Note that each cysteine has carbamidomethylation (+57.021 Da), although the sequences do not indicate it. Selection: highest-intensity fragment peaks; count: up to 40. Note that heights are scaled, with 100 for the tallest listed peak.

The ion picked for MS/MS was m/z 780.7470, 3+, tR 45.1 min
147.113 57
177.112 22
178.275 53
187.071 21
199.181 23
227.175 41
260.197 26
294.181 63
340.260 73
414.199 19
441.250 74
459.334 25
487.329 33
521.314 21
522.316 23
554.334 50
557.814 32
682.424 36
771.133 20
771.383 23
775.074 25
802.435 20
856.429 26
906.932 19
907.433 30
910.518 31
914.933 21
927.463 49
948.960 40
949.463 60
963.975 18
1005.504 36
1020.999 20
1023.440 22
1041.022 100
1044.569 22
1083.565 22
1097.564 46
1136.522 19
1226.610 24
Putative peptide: not identified
Observed mass: 2339.219 Da

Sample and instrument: The study covers Homo sapiens and Mus musculus. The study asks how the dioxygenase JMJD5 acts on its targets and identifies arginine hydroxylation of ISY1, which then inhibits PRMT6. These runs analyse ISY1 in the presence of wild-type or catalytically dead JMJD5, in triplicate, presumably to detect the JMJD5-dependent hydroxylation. Experimental condition: genotype: JMJD5 wild type. Protease used: trypsin. Data were collected with HCD fragmentation on Orbitrap Fusion Lumos.